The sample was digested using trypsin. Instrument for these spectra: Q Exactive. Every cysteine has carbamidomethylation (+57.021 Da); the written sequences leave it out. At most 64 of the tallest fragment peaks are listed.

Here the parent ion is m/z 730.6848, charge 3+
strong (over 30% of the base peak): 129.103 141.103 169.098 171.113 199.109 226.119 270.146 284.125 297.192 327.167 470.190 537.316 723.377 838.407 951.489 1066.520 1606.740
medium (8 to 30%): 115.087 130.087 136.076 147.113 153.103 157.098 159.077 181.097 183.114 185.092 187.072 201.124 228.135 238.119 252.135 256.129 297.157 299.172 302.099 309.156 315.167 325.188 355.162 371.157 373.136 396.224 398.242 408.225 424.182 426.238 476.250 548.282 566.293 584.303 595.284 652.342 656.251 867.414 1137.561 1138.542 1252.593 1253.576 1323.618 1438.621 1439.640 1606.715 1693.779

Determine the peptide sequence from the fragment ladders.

In neutral form, the 3+ precursor at m/z 730.6848 has a mass of 2189.033 Da.

y ladder as read from the C-terminus, with water plus a proton (19.018) as the base:
y1 147.113: +128.095 = K
y 537.316: +390.203 = a gap, not read here
y 652.342: +115.026 = D
y 723.377: +71.035 = A
y 838.407: +115.030 = D
y 951.489: +113.082 = L/I
y 1066.520: +115.031 = D
y 1137.561: +71.041 = A
y 1252.593: +115.032 = D
y 1323.618: +71.025 = A
y 1606.740: +283.122 = a gap consistent with P + W
y 1693.779: +87.039 = S
MH+ exceeds the last y ion by 496.26, corresponding to a gap, not read here

b ions: N-terminus first, starting mass one proton (1.007):
b2 199.109: +198.102 = a gap consistent with P + T
b3 270.146: +71.037 = A
b4 327.167: +57.021 = G
b5 426.238: +99.071 = V
b7 584.303: +158.065 = a gap consistent with A + S, or G + T
b 867.414: +283.111 = a gap, not read here

Joining the ladders at b 426.238 and y 1693.779: 71.03 = A

These steps get as far as (198.102 Da)AGVAS(283.111 Da)ADADLDAD(390.203 Da)K, leaving the gaps open. Read L as L or I.

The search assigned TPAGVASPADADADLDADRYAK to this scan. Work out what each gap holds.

The gap of 198.102 is TP, calculated 198.100.
The gap of 283.111 is PAD, calculated 283.117.
The gap of 390.203 is RYA, calculated 390.202.
Peptide mass: 2189.024 Da (calculated).

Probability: 99%
What each peak is: 1606.740 = y15; 723.377 = y6; 838.407 = y7; 284.125 = internal-PAD; 171.113 = a2; 951.489 = y8; 1066.520 = y9; 199.109 = b2; 226.119 = internal-PAG; 169.098 = internal-PA; 141.103 = internal-PA-CO; 327.167 = b4; 537.316 = y4; 129.103 = y1-H2O; 270.146 = b3; 470.190 = internal-PADAD; 1137.561 = y10; 157.098 = internal-GV; 325.188 = internal-PAGV; 159.077 = internal-AS; 187.072 = internal-AD; 228.135 = internal-AGV; 147.113 = y1; 130.087 = y1-NH3; 1252.593 = y11; 302.099 = internal-DAD; 426.238 = b5; 252.135 = b3-H2O; 398.242 = a5; 408.225 = b5-H2O; 1323.618 = y12; 584.303 = b7; 355.162 = internal-PADA; 566.293 = b7-H2O; 1693.779 = y16; 867.414 = b10; 185.092 = internal-SP; 309.156 = b4-H2O; 238.119 = internal-ASP-H2O; 201.124 = y2-NH3; 396.224 = internal-PAGVA; 476.250 = y8^2; 256.129 = internal-ASP; 136.076 = imm Y; 299.172 = a4; 652.342 = y5; 371.157 = internal-SPAD; 373.136 = internal-ADAD; 315.167 = internal-GVAS; 181.097 = b2-H2O